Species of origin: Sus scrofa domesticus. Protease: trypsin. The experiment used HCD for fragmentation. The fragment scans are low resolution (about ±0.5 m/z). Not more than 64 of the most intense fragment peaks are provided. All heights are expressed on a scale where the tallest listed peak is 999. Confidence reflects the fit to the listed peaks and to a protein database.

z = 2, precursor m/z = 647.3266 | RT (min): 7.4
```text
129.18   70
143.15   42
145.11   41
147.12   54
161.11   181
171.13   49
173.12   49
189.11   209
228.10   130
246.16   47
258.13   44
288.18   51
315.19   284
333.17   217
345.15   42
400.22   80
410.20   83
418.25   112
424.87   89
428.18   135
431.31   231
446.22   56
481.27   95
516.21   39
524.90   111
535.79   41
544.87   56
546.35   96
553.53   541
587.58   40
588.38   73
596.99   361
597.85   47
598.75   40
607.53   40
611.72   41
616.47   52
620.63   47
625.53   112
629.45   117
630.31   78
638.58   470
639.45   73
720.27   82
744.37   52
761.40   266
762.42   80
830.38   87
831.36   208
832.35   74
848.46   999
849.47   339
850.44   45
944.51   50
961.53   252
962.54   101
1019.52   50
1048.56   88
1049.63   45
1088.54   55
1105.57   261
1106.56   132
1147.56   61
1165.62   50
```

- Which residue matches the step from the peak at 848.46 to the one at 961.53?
  The gap is 113.07, which matches leucine or isoleucine (L/I), residue mass 113.08.

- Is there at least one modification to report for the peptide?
  No, none.

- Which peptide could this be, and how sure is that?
  TSGSISNTDRQK
Estimated probability: 0.99

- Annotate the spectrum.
  848.46  y7
553.53  y10++
638.58  parent-H2O++
596.99  y11++
849.47  y7 M+1
315.19  b4-H2O
761.40  y6
1105.57  y10
961.53  y8
431.31  y3
333.17  b4
189.11  b2
831.36  y7-NH3
161.11  a2
428.18  b5-H2O
1106.56  y10 M+1
228.10  b3-H2O
629.45  y5-H2O or b7-H2O
418.25  a5
524.90  y9++
962.54  y8 M+1
546.35  y4
481.27  y8++
424.87  y7++
1048.56  y9
830.38  y7-H2O
762.42  y6 M+1
832.35  y7-NH3 M+1
129.18  y1-H2O
1147.56  b11
446.22  b5
1088.54  y10-NH3
147.12  y1
744.37  y6-NH3
944.51  y8-NH3
1019.52  b10
171.13  b2-H2O
246.16  b3
1049.63  y9 M+1
258.13  y2-NH3

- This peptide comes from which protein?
  Major seminal plasma glycoprotein PSP-II (P35496), residues 37 to 48; the same sequence is also encoded elsewhere (other genes: 3).